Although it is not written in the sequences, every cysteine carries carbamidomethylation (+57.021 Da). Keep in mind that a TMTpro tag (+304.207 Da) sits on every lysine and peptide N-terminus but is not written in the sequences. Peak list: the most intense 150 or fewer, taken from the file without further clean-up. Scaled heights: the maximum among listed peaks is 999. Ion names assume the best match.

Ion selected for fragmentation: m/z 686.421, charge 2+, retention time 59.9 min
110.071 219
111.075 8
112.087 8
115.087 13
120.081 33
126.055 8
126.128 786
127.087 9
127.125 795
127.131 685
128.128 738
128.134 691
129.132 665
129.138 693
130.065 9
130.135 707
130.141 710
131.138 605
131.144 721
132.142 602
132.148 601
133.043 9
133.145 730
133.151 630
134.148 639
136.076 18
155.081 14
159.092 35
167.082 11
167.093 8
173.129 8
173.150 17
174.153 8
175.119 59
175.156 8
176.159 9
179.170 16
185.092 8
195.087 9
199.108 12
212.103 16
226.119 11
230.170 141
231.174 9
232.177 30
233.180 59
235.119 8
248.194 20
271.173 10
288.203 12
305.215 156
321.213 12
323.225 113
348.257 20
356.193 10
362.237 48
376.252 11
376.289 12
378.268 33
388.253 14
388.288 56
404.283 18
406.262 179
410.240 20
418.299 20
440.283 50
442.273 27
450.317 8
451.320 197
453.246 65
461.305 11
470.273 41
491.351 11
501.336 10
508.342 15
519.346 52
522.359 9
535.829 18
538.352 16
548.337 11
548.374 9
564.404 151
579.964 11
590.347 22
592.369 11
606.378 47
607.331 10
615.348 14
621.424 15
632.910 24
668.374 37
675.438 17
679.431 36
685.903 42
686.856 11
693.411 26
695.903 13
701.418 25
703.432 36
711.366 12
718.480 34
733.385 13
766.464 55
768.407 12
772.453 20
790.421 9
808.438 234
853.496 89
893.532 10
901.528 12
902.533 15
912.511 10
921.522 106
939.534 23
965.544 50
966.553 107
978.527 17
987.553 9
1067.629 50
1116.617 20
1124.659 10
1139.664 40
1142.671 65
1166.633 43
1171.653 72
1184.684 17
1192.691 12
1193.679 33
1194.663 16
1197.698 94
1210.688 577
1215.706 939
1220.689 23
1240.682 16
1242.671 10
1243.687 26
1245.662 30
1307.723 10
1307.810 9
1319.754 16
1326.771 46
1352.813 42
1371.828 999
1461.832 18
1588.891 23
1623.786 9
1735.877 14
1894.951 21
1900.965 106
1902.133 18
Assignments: 126.128: reporter; 127.125: reporter; 127.131: reporter; 128.128: reporter; 128.134: reporter; 129.132: reporter; 129.138: reporter; 130.135: reporter; 130.141: reporter; 131.138: reporter; 131.144: reporter; 132.142: reporter; 132.148: reporter; 133.145: reporter; 133.151: reporter; 134.148: reporter; 305.215: intact tag; 378.268: a1; 406.262: b1; 451.320: y1; 491.351: a2; 501.336: b2-H2O; 519.346: b2; 564.404: y2; 606.378: b3; 679.431: y3; 693.411: b4; 766.464: y4; 790.421: b5-H2O; 808.438: b5; 853.496: y5; 893.532: a6; 921.522: b6; 1371.828: precursor
Rank 1: TLSSDLK
Probability correct: 99%
Molecular formula: C48[13C]14H108N10[15N]4O19; Intensity explained: 75%; Backbone bonds with an ion: 6 of 6; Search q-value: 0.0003; Protein: Arginyl-tRNA--protein transferase 1 (Ate1, A0A8I6AL43); Taxon: Rattus norvegicus

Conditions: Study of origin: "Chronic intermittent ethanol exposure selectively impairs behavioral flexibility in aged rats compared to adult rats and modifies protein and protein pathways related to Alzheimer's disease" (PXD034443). The sample was taken from Rattus norvegicus. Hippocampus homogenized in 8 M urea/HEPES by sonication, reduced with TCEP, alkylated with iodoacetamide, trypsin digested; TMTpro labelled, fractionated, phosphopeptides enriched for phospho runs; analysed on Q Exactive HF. Sample details: material: hippocampus; time: young adult (8 weeks old at start); tmt mix: ethanol gavage and water gavage rats; fraction: 6. Protein digestion was performed with trypsin. Measured on Q Exactive HF.